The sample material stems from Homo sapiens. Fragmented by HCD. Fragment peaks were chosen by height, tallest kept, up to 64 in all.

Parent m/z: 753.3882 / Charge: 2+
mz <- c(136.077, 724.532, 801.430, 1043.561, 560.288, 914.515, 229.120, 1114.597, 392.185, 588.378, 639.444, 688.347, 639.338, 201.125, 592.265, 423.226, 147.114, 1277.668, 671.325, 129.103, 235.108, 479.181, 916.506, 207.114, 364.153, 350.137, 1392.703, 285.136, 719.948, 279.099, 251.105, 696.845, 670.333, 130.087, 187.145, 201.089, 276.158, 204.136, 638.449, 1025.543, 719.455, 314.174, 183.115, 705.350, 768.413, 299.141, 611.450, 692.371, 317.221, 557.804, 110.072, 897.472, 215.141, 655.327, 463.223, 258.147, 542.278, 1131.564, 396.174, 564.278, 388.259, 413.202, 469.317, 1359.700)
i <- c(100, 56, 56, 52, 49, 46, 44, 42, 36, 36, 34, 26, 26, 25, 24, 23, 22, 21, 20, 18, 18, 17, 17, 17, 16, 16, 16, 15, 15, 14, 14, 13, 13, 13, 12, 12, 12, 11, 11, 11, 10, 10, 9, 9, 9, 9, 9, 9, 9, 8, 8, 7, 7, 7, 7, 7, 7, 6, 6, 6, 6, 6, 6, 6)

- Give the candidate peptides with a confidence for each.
  #1 IDYAELLQHFEK (prob. 99%)

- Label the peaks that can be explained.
  m/z 110.072: imm. H
m/z 129.103: y_1-H2O
m/z 130.087: y_1-NH3
m/z 136.077: imm. Y
m/z 147.114: y_1
m/z 201.089: internal AE
m/z 201.125: a_2
m/z 207.114: internal YA-CO
m/z 229.120: b_2
m/z 235.108: internal YA
m/z 251.105: internal DY-CO
m/z 258.147: y_2-H2O
m/z 276.158: y_2
m/z 279.099: internal DY
m/z 285.136: internal HF
m/z 314.174: internal AEL
m/z 350.137: internal DYA
m/z 364.153: internal YAE
m/z 392.185: b_3
m/z 423.226: y_3
m/z 463.223: b_4
m/z 479.181: internal DYAE
m/z 542.278: b_9++
m/z 557.804: y_9++
m/z 560.288: y_4
m/z 592.265: b_5
m/z 639.338: y_10++
m/z 670.333: y_5-H2O
m/z 671.325: y_5-NH3
m/z 688.347: y_5
m/z 696.845: y_11++
m/z 705.350: b_6
m/z 801.430: y_6
m/z 914.515: y_7
m/z 1025.543: y_8-H2O
m/z 1043.561: y_8
m/z 1114.597: y_9
m/z 1277.668: y_10
m/z 1392.703: y_11

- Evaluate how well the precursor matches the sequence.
  The m/z should be 753.3854 in theory, so the error is +3.8 ppm.

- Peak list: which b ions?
  b2, b3, b4, b5, b6 and b9.

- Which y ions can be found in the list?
  y1, y2, y3, y4, y5, y6, y7, y8, y9, y10 and y11.

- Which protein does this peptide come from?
  Protein VAC14 homolog (VAC14, Q08AM6), residues 746 to 757.